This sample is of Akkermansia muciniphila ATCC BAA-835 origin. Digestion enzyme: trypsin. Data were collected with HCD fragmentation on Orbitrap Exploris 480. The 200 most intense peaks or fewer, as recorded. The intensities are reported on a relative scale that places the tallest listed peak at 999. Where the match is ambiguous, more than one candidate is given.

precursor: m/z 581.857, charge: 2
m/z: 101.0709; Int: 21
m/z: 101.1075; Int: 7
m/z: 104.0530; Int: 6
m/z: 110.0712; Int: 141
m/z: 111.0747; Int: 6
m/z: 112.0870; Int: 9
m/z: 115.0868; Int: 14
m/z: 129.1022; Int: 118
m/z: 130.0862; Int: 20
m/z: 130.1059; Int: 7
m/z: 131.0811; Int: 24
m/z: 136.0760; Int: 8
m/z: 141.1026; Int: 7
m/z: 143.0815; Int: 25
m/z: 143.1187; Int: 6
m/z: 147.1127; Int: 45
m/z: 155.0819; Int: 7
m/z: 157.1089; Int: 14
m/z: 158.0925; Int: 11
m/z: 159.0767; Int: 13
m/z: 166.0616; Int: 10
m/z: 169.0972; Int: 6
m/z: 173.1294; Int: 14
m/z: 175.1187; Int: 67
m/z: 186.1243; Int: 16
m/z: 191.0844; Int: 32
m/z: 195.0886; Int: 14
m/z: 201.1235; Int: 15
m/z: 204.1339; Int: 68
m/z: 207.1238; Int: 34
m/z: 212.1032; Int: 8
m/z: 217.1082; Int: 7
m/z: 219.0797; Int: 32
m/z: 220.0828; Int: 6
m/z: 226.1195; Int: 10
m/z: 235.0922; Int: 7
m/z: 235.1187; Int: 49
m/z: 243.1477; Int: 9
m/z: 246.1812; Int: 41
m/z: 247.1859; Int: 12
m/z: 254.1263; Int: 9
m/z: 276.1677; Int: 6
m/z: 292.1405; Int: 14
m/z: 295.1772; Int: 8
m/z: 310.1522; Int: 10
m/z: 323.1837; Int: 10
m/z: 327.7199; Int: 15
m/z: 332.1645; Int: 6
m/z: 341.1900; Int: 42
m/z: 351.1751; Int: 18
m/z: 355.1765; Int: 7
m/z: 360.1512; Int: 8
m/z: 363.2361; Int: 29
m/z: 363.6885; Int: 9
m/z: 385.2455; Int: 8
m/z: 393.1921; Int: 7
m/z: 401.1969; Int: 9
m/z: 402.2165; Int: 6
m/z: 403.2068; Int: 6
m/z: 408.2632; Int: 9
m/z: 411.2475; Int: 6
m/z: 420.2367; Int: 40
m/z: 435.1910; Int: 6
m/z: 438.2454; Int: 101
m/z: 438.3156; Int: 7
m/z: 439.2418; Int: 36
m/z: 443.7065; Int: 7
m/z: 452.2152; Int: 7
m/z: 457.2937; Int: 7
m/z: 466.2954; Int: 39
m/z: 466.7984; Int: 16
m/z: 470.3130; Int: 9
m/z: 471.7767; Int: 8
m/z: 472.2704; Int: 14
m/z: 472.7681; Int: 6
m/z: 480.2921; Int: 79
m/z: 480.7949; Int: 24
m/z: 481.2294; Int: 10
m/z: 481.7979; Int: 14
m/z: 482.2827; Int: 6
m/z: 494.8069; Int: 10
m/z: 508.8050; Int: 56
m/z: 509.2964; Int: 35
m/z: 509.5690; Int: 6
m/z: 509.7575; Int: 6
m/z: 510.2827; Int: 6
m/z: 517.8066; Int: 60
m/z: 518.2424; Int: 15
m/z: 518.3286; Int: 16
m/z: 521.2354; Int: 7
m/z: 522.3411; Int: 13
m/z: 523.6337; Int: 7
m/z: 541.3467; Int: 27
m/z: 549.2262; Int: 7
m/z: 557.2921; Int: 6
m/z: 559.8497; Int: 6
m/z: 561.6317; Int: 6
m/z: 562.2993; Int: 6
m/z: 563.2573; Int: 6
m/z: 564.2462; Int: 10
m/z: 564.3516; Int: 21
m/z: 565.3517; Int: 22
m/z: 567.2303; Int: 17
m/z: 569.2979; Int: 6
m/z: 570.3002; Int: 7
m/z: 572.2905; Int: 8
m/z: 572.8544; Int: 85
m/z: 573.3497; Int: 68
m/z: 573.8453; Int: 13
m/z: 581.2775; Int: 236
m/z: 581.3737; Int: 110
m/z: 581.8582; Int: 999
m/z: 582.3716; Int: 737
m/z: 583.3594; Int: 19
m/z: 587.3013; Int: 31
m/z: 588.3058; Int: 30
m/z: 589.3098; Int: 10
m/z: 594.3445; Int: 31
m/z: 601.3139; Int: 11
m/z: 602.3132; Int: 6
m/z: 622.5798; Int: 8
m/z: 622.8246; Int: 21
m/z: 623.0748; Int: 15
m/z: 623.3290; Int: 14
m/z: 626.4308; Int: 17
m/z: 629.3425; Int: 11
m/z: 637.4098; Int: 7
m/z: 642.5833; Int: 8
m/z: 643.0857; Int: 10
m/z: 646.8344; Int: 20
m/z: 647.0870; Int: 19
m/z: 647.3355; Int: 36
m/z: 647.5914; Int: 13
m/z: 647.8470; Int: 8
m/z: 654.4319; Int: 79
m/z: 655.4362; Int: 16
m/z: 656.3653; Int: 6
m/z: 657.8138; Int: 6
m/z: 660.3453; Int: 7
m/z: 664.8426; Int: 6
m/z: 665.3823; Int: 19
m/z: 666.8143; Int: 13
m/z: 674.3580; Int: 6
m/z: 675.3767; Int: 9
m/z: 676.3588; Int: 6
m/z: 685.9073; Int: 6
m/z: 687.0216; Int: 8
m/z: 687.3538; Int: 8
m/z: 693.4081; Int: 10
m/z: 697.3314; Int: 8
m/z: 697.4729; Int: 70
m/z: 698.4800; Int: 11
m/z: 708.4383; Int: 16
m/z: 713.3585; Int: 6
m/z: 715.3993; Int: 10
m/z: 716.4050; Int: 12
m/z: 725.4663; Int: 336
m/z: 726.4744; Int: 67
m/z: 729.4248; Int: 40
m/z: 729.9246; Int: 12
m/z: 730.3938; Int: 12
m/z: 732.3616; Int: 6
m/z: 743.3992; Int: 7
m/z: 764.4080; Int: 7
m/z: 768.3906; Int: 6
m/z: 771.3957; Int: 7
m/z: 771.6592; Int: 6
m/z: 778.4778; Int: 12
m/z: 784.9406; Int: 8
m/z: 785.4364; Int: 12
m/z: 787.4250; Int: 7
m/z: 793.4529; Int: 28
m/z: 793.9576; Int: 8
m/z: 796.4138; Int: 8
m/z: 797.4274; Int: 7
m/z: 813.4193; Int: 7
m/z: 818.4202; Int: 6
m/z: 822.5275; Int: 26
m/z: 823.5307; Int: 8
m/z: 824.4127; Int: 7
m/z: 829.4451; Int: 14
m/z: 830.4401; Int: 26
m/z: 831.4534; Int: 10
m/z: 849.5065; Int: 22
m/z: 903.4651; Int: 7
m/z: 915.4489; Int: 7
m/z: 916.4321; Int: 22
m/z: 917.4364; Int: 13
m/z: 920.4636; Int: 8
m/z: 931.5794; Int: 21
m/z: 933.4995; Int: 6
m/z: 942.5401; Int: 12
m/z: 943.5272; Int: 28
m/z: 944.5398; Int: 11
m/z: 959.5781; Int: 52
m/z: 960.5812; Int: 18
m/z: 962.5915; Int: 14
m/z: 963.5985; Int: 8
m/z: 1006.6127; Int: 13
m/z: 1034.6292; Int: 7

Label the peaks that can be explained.
147.1127 is y(1) +K, 204.1339 is y(2) +G, 341.1900 is y(3) +H, 438.2454 is y(4) +P, 693.4081 is y(7) +ALA, 1006.6127 is y(10) +TVI, 470.3130 is b(4), 541.3467 is b(5) +A, 654.4319 is b(6) +L, 327.7199 is b(6)^2+, 725.4663 is b(7) +A, 363.2361 is b(7)^2+, 822.5275 is b(8) +P, 959.5781 is b(9) +H, 480.2921 is b(9)^2+, 508.8050 is b(10)^2+ +G, 129.1022 is y(1)-H2O, 130.0862 is y(1)-NH3, 186.1243 is y(2)-H2O, 323.1837 is y(3)-H2O, 420.2367 is y(4)-H2O, 494.8069 is y(10)-H2O^2+, 637.4098 is b(6)-NH3, 708.4383 is b(7)-NH3, 942.5401 is b(9)-NH3, 471.7767 is b(9)-NH3^2+, 626.4308 is a(6), 697.4729 is a(7), 931.5794 is a(9), 572.8544 is precursor-H2O^2+, 581.8582 is precursor^2+, 141.1026 is int AP-CO, 169.0972 is int AP, 173.1294 is int TV-CO, 195.0886 is int HG, 201.1235 is int TV, 207.1238 is int PH-CO, 235.1187 is int PH, 292.1405 is int PHG, 385.2455 is int TVIA, 101.1075 is imm K, 110.0712 is imm H, 112.0870 is imm R-NH3, 111.0747 is imm H isotope, 130.1059 is y(1)-H2O isotope, 480.7949 is b(9)^2+ isotope, 655.4362 is b(6) isotope, 698.4800 is a(7) isotope, 726.4744 is b(7) isotope, 823.5307 is b(8) isotope, 960.5812 is b(9) isotope

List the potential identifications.
  RTVIALAPHGK [0.99]